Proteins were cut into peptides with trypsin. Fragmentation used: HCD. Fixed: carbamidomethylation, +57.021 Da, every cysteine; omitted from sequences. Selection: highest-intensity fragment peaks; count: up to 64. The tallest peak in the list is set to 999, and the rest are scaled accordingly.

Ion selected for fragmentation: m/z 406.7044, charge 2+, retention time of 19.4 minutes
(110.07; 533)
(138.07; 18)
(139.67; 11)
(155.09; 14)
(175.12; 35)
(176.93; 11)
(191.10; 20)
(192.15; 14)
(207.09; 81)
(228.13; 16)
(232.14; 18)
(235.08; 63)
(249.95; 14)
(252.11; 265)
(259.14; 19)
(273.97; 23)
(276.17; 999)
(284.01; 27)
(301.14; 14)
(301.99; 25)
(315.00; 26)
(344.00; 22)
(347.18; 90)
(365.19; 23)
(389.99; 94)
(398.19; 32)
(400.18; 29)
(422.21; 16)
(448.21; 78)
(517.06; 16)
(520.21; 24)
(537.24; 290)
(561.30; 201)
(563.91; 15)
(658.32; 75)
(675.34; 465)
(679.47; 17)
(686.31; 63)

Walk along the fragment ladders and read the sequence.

Precursor m/z 406.7044 at 2+ works out to 811.394 Da neutral mass.

y ladder (C-terminus first), start = water + proton (19.018):
y1 175.12: +156.10 = R
y2 276.17: +101.05 = T
y4 448.21: +172.04 = perhaps D + G (order unknown)
y5 561.30: +113.09 = L/I
y6 675.34: +114.04 = N
From the last y ion to the whole peptide (MH+): 137.06 = H

b ions: N-terminus first, starting mass one proton (1.007):
b2 252.11: +251.10 = perhaps H + N (order unknown)
b3 365.19: +113.08 = L/I
b4 422.21: +57.02 = G
b5 537.24: +115.03 = D
From the last b ion to the whole peptide (MH+, less water): 257.15 = perhaps E + K, or R + T (order unknown)

HNLGDTR, calculated mass 811.394 Da, is the peptide that was matched. The mass differences alone cannot distinguish L from I.

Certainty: 0.99
Annotated peaks: Imm-H at 110.07, y1 at 175.12, internal-NL at 228.13, b2-NH3 at 235.08, b2 at 252.11, y2-NH3 at 259.14, y2 at 276.17, b3-H2O at 347.18, b3 at 365.19, precursor-NH3^2+ at 398.19, internal-NLGD at 400.18, b4 at 422.21, y4 at 448.21, b5-NH3 at 520.21, b5 at 537.24, y5 at 561.30, y6-NH3 at 658.32, y6 at 675.34